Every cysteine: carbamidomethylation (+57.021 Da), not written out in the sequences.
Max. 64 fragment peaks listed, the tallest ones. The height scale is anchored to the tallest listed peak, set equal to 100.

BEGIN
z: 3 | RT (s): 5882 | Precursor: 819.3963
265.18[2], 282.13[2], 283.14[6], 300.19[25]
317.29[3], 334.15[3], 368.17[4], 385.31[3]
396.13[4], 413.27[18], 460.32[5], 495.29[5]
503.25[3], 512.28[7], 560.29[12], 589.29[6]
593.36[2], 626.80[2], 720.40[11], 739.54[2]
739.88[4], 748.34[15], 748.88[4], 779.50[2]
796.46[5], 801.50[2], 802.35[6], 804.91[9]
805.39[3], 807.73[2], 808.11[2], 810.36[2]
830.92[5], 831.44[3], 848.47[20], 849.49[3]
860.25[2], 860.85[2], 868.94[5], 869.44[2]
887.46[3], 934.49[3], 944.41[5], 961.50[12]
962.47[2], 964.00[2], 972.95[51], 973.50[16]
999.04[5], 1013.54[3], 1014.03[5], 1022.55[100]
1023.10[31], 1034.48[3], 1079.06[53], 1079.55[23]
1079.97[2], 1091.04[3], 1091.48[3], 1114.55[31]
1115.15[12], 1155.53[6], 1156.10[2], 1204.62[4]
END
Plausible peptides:
* NNAIVGNIGHFDNEIQMEALEK (confident)
Formula: C105H166N30O36S
Monoisotopic mass: 2455.1802 Da
Mass error: -5.3 ppm
Explained intensity: 73%
Precursor neutral mass: 2455.167 Da
Residues the ladder does not order: G6-N7, H10-D12, N13-E14, E21-K22
Labelled peaks:
b3-H2O+	282.13
b3-NH3+	283.14
b3+	300.19
b4+	413.27
y4+	460.32
b5-NH3+	495.29
b5+	512.28
b11-H2O++	560.29
y5+	589.29
b12++	626.80
y6+	720.40
b14++	748.34
b8-NH3+	779.50
b8+	796.46
y13++	802.35
b15++	804.91
y14++	830.92
y7+	848.47
y7+ M+1	849.49
b16++	868.94
y15++	887.46
b17++	934.49
y8+	961.50
y8+ M+1	962.47
y17++	972.95
b18++	999.04
y18++	1022.55
b19++	1034.48
y19++	1079.06
b20++	1091.04
y20++	1114.55
y10+	1204.62

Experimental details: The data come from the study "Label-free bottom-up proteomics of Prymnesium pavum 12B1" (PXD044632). Derived from Prymnesium parvum. Sample conditions: strain: 12B1; material: lyophilized cell pellet; extract: tryptic peptides (urea/SDS lysate). Proteolysis: trypsin. How were the spectra acquired? On Orbitrap Fusion, using CID. Fragment tolerance: 0.5 m/z.